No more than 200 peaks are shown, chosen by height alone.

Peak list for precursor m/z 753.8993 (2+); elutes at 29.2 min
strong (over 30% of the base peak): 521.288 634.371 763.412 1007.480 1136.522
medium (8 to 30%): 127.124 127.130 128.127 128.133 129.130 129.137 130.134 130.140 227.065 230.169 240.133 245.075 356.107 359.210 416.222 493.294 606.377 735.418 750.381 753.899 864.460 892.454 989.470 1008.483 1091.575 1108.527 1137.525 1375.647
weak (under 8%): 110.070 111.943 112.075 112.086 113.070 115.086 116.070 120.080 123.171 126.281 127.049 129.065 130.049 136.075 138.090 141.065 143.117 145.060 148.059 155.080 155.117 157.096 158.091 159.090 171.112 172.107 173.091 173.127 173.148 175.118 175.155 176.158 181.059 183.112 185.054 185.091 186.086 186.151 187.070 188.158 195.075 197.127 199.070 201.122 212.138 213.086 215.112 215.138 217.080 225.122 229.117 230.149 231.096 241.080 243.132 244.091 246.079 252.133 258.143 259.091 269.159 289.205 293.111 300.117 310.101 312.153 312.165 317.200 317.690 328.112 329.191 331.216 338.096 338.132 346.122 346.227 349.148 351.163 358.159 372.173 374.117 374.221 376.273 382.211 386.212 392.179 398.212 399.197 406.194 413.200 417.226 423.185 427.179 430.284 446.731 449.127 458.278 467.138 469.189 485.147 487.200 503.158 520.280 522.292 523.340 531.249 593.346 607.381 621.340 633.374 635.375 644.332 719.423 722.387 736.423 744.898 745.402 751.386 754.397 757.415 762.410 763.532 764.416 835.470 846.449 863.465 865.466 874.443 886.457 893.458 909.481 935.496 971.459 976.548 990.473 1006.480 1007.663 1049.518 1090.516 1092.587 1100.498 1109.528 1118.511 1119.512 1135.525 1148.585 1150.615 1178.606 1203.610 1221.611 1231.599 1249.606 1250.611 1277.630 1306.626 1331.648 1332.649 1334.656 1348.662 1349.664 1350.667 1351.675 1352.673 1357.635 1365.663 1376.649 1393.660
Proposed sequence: [+229.1629]-EVYELLDSPGR (90%)
PTMs: a TMT 6/10/11-plex tag on the N-terminus
Molecular formula: C64[13C]4H108N15[15N]O22
Monoisotopic mass: 1505.7929 Da
Explained intensity: 25%
Bond coverage: 9 of 10
Peaks accounted for: tag reporter at 128.133; y4 at 416.222; intact tag at 230.169; tag reporter at 129.130; tag reporter at 128.127; tag reporter at 127.124; tag reporter at 129.137; tag reporter at 127.130; p²⁺ at 753.899; tag reporter at 130.134; tag reporter at 130.140; b4 at 750.381; b1 at 359.210; b7 at 1091.575; b5 at 863.465; y1 at 175.118; b2 at 458.278; y3-NH3 at 312.165; Imm-Y at 136.075; b3 at 621.340; y10 at 1148.585; y9 at 1049.518; y3 at 329.191; a1 at 331.216; y1-NH3 at 158.091; y7 at 757.415; b6 at 976.548; p²⁺ isotope at 754.397; a2 at 430.284; y8 at 886.457; y4-NH3 at 399.197; a4 at 722.387; b8 at 1178.606; y6 at 644.332; Imm-R-NH3 at 112.086; a3 at 593.346; y5 at 531.249; p-H2O²⁺ isotope at 745.402; a5 at 835.470; y4 isotope at 417.226; p-H2O²⁺ at 744.898; y4-H2O at 398.212; b4 isotope at 751.386; b7 isotope at 1092.587; y2-NH3 at 215.112; a8 at 1150.615

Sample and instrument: Protease: trypsin. Dissociation method: HCD.